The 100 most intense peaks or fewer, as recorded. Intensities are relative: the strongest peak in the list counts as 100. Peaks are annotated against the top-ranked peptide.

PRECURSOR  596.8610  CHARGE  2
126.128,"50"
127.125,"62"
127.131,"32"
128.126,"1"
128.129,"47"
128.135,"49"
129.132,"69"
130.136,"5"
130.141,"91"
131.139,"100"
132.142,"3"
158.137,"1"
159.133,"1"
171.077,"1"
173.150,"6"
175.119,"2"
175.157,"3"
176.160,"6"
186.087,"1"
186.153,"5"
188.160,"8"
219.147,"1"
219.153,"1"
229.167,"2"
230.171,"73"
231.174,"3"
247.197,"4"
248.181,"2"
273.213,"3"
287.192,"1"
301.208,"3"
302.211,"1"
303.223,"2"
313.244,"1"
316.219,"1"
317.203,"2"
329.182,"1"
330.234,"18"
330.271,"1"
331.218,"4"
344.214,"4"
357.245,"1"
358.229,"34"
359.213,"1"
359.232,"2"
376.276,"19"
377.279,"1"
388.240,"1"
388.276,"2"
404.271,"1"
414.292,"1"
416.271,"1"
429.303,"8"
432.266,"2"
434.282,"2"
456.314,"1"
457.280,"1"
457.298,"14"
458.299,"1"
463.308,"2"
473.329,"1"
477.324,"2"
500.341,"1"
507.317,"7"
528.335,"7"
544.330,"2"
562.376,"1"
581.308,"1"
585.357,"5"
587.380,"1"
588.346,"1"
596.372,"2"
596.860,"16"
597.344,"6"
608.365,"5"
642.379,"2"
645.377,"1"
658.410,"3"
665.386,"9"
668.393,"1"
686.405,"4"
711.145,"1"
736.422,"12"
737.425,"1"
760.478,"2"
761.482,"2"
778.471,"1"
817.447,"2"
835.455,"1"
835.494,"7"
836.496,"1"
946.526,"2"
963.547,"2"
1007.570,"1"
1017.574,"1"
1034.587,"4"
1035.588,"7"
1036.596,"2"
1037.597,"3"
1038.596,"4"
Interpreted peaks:
  126.128 reporter
  127.125 reporter
  127.131 reporter
  128.126 reporter
  128.129 reporter
  128.135 reporter
  129.132 reporter
  130.136 reporter
  130.141 reporter
  131.139 reporter
  132.142 reporter iso1
  230.171 tag ion
  231.174 tag ion iso1
  329.182 VAGT internal
  330.234 a1
  358.229 b1
  359.232 b1 iso1
  376.276 y1
  377.279 y1 iso1
  429.303 a2
  457.298 b2
  458.299 b2 iso1
  500.341 a3
  507.317 y2
  528.335 b3
  585.357 b4
  588.346 p-NH3^2
  596.860 p^2
  608.365 y3
  658.410 a5
  665.386 y4
  668.393 b5-H2O
  686.405 b5
  736.422 y5
  737.425 y5 iso1
  817.447 b6
  835.494 y6
  836.496 y6 iso1
Call: (tmt)-QVAGTMK(tmt) [near certain]
Calculated mass: 1191.7051 Da
Error: +1.9 ppm
Matched intensity: 86%
Bonds covered: 6 of 6
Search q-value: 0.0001
Source protein: ATP synthase F(1) complex subunit alpha, mitochondrial (Atp5f1a, Q03265)
Position in protein: 428-434
Observed mass: 1191.707 Da
Order not fixed by the main ion series: none

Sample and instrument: Sample organism: Mus musculus. Sample conditions: material: liver. Cleavage enzyme: trypsin. These spectra were measured on Q Exactive HF.